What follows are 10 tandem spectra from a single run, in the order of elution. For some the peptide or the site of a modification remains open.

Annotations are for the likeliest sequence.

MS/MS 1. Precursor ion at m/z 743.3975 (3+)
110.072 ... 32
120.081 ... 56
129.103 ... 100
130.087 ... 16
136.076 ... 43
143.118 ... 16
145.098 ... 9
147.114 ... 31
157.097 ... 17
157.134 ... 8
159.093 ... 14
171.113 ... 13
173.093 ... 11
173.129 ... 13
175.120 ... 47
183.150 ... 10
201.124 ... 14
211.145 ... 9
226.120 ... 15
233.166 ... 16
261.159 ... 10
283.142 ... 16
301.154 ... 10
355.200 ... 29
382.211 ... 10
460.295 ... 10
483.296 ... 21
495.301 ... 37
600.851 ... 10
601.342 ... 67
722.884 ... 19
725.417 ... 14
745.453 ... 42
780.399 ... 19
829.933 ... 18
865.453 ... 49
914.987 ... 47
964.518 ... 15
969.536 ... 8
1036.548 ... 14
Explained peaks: 175.120: y1, 495.301: y8^2, 601.342: y10^2, 722.884: y12^2, 780.399: y13^2, 829.933: y14^2, 865.453: y15^2, 914.987: y16^2, 964.518: y17^2, 1036.548: y19^2, 157.097: b2, 301.154: b4, 283.142: b4-18, 382.211: b5-18, 129.103: a2, 143.118: int(VA-28), 171.113: int(VA), 136.076: immonium Y
Top candidate: GVGSVVAVDQDPN[Deamidated]TRYPVVVR (near certain, 99%)
Observed mass: 2227.171 Da
Residues whose order the peaks leave open: G1-V2, G3-S4, Q10-D11, P12-N13, T14-V20

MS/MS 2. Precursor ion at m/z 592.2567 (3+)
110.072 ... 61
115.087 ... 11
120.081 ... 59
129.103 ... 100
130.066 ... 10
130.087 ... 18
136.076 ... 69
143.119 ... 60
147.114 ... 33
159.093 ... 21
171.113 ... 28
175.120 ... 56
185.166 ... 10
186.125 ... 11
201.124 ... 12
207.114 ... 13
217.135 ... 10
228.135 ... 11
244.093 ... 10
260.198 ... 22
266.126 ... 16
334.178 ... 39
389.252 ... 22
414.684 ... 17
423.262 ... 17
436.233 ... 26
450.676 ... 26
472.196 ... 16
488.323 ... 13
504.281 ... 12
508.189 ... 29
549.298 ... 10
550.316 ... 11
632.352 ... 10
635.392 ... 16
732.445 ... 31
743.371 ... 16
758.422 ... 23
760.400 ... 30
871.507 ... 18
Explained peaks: 175.120: y1, 389.252: y3, 504.281: y4, 760.400: y6, 171.113: b2, 186.125: y3-18^2, 743.371: y6-17, 143.119: a2, 120.081: immonium F
Top candidate: GLVQDFSDDQQDITR, carrying a calcium ion in place of two protons (+37.947 Da) at an undetermined site (toss-up, 40%); alternatively anything else (toss-up, 60%)
Observed mass: 1773.748 Da

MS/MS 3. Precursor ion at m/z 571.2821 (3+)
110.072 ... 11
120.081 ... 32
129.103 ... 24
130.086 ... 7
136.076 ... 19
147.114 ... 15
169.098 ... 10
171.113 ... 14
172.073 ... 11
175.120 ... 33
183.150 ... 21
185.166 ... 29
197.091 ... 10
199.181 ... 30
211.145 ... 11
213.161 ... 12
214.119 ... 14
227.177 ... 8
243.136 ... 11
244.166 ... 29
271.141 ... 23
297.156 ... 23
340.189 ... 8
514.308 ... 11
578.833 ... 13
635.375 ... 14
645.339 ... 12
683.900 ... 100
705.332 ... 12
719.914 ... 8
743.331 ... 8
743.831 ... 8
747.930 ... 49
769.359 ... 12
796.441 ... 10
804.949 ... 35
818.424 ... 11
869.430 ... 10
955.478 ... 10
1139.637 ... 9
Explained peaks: 147.114: y1, 244.166: y2, 743.331: y13^2, 227.177: b2, 769.359: b7, 129.103: y1-18, 130.086: y1-17, 199.181: a2, 120.081: immonium F, 743.831: y13^2 M+1
Top candidate: LLNSFDGPPTFEQPK and a sodium ion in place of a proton (+21.982 Da), position not fixed by the fragments (toss-up, 40%); alternatively anything else (toss-up, 60%)
Observed mass: 1710.824 Da

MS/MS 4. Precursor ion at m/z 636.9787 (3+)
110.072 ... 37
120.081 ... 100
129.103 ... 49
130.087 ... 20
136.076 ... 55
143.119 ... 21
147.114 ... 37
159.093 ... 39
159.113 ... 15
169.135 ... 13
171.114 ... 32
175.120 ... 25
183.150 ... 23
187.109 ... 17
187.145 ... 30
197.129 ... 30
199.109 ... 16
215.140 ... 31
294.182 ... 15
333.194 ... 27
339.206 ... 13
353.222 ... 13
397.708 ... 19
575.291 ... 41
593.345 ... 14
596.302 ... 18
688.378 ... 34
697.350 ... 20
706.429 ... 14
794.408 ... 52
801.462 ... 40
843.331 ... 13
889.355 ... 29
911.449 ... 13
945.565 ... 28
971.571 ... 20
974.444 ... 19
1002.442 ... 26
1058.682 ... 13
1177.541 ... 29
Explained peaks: 147.114: y1, 294.182: y2, 596.302: y6, 697.350: y7, 794.408: y8, 397.708: y8^2, 889.355: b7, 1002.442: b8, 129.103: y1-18, 130.087: y1-17, 974.444: a8, 120.081: immonium F
Top candidate: LAMQEFM[Oxidation]ILPTGASSFK with a sodium ion in place of a proton (+21.982 Da) (unlocalised) (long shot, 20%); alternatively LAM[Oxidation]QEFMILPTGASSFK and a sodium ion in place of a proton (+21.982 Da), position not fixed by the fragments (long shot, 20%); alternatively anything else (toss-up, 60%)
Observed mass: 1907.914 Da

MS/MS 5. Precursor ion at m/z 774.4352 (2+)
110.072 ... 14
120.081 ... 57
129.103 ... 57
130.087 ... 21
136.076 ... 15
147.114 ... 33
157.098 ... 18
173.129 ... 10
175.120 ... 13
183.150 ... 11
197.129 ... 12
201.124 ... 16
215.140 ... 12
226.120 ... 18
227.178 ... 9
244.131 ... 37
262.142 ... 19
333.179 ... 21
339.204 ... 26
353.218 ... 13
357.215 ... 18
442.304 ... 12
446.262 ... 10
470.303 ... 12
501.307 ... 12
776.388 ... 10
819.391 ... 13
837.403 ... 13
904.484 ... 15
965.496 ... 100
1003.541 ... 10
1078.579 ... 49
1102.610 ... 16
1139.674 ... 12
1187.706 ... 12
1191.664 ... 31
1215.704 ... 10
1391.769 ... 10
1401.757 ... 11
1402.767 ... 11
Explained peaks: 147.114: y1, 262.142: y2, 333.179: y3, 446.262: y4, 965.496: y9, 1078.579: y10, 1191.664: y11, 1391.769: y13, 157.098: b2, 244.131: b3, 357.215: b4, 470.303: b5, 904.484: b9, 1003.541: b10, 1102.610: b11, 1215.704: b12, 1401.757: b14, 130.087: y1-17, 226.120: b3-18, 339.204: b4-18, 129.103: a2, 442.304: a5, 1187.706: a12, 173.129: int(SL-28), 201.124: int(SL), 227.178: int(LL), 1402.767: b14 M+1
Top candidate: GVSLLLPSDVVIADK plus a sodium ion in place of a proton (+21.982 Da), site not determined (very likely, 90%)
Observed mass: 1546.856 Da

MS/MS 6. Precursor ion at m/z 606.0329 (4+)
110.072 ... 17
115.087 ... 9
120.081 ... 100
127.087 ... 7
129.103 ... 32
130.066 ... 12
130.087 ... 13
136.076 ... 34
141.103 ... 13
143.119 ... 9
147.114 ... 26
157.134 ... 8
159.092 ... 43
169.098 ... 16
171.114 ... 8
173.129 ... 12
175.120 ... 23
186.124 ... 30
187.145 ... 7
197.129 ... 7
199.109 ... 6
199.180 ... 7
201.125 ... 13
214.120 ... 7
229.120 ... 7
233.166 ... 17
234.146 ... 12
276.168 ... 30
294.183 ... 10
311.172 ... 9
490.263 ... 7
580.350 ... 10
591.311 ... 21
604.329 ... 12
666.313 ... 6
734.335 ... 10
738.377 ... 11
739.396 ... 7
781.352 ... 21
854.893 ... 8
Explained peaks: 147.114: y1, 234.146: y2, 214.120: b2, 129.103: y1-18, 130.087: y1-17, 186.124: a2, 136.076: immonium Y
Top candidate: NVAAGM[Oxidation]TGGLAYILDEDDTLISK with a calcium ion in place of two protons (+37.947 Da) (unlocalised) (long shot, 35%); alternatively anything else (likely, 65%)
Observed mass: 2420.102 Da

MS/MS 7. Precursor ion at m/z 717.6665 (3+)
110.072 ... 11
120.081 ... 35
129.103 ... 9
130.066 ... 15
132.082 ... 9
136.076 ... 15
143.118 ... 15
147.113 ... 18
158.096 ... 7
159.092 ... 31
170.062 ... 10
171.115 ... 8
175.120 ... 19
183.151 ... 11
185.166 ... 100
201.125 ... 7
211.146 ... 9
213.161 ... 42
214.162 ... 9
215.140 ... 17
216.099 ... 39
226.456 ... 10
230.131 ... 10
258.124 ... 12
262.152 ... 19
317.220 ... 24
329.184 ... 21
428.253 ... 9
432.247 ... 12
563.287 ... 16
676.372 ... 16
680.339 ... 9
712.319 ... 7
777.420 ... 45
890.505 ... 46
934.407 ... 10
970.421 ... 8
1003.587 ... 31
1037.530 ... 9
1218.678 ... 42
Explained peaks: 175.120: y1, 262.152: y2, 680.339: y6, 934.407: y17^2, 171.115: b2, 970.421: b9, 143.118: a2, 120.081: immonium F
Top candidate: GILGFTEDDVVSTDFVGDSR with a sodium ion in place of a proton (+21.982 Da); the site is not settled (toss-up, 40%); alternatively anything else (toss-up, 60%)
Observed mass: 2149.978 Da

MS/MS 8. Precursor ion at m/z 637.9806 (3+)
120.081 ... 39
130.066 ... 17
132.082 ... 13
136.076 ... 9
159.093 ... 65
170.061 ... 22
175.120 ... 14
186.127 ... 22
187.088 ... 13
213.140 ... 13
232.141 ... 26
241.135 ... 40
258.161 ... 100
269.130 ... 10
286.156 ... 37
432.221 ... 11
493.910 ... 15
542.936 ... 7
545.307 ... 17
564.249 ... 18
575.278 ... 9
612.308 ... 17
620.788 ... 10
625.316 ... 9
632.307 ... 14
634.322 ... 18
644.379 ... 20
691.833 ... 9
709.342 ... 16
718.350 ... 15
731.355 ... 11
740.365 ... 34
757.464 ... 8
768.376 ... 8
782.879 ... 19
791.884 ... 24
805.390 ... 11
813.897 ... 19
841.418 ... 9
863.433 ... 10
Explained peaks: 175.120: y1, 232.141: y2, 432.221: y4, 545.307: y5, 644.379: y6, 757.464: y7, 691.833: y13^2, 740.365: y14^2, 493.910: y14^3, 813.897: y15^2, 542.936: y15^3, 863.433: y16^2, 286.156: b2, 731.355: y14-18^2, 805.390: y15-17^2, 258.161: a2, 632.307: precursor-17^3, 120.081: immonium F, 159.093: immonium W
Top candidate: WVFPDTNSGIIVLAEGR + a calcium ion in place of two protons (+37.947 Da) (site open) (very likely, 90%)
Observed mass: 1910.920 Da

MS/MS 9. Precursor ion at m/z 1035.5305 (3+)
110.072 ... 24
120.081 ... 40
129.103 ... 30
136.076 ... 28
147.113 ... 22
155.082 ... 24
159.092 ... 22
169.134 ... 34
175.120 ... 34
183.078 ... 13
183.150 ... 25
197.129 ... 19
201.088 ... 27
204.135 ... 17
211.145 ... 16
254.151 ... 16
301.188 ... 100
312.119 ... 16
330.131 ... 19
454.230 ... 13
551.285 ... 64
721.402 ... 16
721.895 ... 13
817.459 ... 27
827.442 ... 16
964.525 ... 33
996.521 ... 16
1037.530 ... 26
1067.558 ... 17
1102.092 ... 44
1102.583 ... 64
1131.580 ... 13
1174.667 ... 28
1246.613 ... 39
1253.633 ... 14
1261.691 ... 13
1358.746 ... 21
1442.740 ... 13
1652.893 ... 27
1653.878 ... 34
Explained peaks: 175.120: y1, 817.459: y9, 964.525: y10, 1174.667: y12, 1261.691: y13, 1358.746: y14, 721.402: y15^2, 1652.893: y17, 1102.092: y22^2, 201.088: b2, 330.131: b3, 996.521: y20-17^2, 183.078: b2-18, 312.119: b3-18, 254.151: int(PVG), 454.230: int(PQLD), 551.285: int(PPQLD), 120.081: immonium F
Top candidate: EAEAPVGFTPPQLDPNT[Dehydrated]PSPIFGGSTGGLLR (long shot, 35%); alternatively anything else (likely, 65%)
Observed mass: 3103.570 Da

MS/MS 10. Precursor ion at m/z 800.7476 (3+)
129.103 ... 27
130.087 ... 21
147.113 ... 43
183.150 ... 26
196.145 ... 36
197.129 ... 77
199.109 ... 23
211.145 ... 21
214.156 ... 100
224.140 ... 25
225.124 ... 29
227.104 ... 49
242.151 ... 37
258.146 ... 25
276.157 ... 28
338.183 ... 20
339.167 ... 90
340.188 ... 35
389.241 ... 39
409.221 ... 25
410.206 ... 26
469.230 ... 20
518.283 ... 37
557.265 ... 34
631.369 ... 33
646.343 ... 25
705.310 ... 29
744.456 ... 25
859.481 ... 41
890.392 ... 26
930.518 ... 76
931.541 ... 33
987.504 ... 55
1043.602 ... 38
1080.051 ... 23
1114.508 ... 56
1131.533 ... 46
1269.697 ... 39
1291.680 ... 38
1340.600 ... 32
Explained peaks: 147.113: y1, 276.157: y2, 389.241: y3, 518.283: y4, 631.369: y5, 744.456: y6, 859.481: y7, 930.518: y8, 1043.602: y9, 1269.697: y11, 987.504: y17^2, 1080.051: y19^2, 242.151: b2, 1131.533: b10, 129.103: y1-18, 130.087: y1-17, 258.146: y2-18, 224.140: b2-18, 225.124: b2-17, 338.183: b3-18, 339.167: b3-17, 409.221: b4-18, 410.206: b4-17, 1114.508: b10-17, 1340.600: b12-17, 214.156: a2, 183.150: int(PL-28), 199.109: int(PE-28), 211.145: int(PL), 227.104: int(PE), 340.188: int(PLE), 469.230: int(PLEE), 705.310: int(PLEEVD[Cation:Na])
Top candidate: QLNAPLEEVDPEIADIIELEK, carrying a sodium ion in place of a proton (+21.982 Da) at an undetermined site (very likely, 90%)
Observed mass: 2399.221 Da

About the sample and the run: Digestion: trypsin. MS2 fragmentation method: HCD.